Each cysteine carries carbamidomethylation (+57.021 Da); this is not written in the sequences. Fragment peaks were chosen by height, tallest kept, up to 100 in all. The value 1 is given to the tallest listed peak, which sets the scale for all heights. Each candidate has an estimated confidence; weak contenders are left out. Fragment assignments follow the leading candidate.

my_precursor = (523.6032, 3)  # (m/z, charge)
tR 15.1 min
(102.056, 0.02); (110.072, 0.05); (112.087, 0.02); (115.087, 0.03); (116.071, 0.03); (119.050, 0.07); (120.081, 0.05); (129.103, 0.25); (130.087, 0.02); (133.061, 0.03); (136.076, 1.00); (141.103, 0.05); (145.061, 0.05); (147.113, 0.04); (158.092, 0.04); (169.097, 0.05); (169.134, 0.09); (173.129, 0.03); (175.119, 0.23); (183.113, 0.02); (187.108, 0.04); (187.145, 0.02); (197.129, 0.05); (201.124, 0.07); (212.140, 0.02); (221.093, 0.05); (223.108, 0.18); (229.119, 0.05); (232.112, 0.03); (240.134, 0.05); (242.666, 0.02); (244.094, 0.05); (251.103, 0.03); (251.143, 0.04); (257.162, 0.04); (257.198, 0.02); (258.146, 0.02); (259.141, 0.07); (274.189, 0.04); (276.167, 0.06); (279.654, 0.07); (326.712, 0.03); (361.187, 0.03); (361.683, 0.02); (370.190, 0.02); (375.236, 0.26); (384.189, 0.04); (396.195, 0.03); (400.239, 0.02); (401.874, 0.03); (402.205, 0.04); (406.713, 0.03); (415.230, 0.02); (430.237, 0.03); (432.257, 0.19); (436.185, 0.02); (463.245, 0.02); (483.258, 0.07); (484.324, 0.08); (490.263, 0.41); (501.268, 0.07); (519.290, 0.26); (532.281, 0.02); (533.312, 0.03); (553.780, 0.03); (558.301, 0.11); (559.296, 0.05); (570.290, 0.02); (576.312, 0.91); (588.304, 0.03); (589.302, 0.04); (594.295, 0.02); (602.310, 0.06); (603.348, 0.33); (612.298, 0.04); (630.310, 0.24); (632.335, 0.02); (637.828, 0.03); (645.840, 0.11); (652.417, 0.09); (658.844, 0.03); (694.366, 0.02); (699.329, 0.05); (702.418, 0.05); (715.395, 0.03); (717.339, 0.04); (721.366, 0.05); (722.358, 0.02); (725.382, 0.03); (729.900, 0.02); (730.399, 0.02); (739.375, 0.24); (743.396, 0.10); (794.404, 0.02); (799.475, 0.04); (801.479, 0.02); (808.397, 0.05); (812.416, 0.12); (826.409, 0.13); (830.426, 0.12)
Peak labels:
immonium E 102.056
immonium R-NH3 112.087
immonium Y 136.076
a2 145.061
y1-NH3 158.092
internal IS-CO 173.129
y1 175.119
internal IS-H2O 183.113
internal IS 201.124
internal YG 221.093
internal SY-CO 223.108
internal VE 229.119
internal GTV-H2O 240.134
internal SY 251.103
y5-H2O++ 251.143
y2-NH3 257.162
internal GTV 258.146
y2 274.189
y6-H2O++ 279.654
y7-H2O++ 361.187
y7++ 370.190
y3 375.236
b4-H2O 384.189
b8-H2O++ 406.713
y4-NH3 415.230
y4 432.257
b5-H2O 483.258
b5 501.268
y5 519.290
y6-H2O 558.301
y6 576.312
b6-H2O 612.298
b6 630.310
y7-H2O 721.366
b7-H2O 725.382
y7 739.375
b7 743.396
y8-H2O 808.397
b8-H2O 812.416
y8 826.409
b8 830.426
Top candidate: DGTKVEISYGSGTVR
Chance of being right: 99%
PTMs: none
Elemental formula: C66H109N19O25
Calculated monoisotopic mass: 1567.7842 Da
Explained intensity: 62%
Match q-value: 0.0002
Protein match: Plasmepsin IV (PMIV, Q8IM16)
Protein positions: 190-204
Taxon: Plasmodium falciparum

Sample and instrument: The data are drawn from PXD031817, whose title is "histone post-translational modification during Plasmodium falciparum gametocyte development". The analysed material came from Plasmodium falciparum 3D7. The study characterizes histone post-translational modifications in Plasmodium falciparum gametocytes across development. Histones were extracted from early (day 4, stage II), middle (day 8, stage III-IV) and late (day 12, stage V) gametocytes and analysed by mass spectrometry. Sample details: strain: 3D7; material: gametocytes; extract: acid-extracted histones, in-gel digest. The proteins underwent trypsin digestion. For these measurements the instrument was Q Exactive Plus.